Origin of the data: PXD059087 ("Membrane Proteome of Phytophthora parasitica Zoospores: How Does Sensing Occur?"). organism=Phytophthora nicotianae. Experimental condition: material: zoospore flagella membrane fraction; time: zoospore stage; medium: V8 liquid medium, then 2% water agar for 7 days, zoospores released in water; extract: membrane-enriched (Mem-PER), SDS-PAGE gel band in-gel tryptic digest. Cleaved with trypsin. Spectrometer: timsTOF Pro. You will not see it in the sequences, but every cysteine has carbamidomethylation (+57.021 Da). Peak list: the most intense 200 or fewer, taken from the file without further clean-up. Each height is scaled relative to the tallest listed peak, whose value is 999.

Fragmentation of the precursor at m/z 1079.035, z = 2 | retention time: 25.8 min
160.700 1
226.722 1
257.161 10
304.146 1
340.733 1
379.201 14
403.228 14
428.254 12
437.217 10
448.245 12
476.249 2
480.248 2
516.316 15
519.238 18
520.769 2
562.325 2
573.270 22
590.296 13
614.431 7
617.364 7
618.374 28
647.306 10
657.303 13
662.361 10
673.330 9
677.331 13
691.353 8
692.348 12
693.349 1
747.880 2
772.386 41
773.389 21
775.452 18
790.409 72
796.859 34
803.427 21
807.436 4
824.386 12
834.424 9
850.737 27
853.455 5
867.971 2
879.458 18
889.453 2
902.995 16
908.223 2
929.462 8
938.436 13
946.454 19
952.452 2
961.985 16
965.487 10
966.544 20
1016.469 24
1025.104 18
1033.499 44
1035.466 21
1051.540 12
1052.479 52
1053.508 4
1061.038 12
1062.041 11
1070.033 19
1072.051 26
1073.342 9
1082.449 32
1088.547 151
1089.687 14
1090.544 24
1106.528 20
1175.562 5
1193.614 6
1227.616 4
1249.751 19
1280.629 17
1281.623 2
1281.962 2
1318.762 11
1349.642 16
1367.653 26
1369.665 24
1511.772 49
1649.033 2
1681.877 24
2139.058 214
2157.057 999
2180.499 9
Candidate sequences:
- YAQLNTVSSSW[Oxidation]TDATLQQK (prob. 35%)
- other (prob. 65%)
Precursor neutral mass: 2156.055 Da
Ion assignments: 257.16 y2-H2O; 403.23 y3; 428.25 LNTV internal; 476.25 b4; 516.32 y4; 573.27 b5-NH3; 590.30 b5; 617.36 y5; 673.33 b6-H2O; 691.35 b6; 772.39 b7-H2O; 773.39 b7-H2O M+1; 790.41 b7; 803.43 y7; 889.45 y16-NH3(2+); 946.45 b9-H2O; 961.99 y17(2+); 1033.50 b10-H2O; 1070.03 prec-H2O(2+); 1088.55 y9-H2O; 1106.53 y9; 1175.56 y10-H2O; 1280.63 y11; 1281.62 y11 M+1; 1349.64 y12-H2O; 1367.65 y12; 2157.06 prec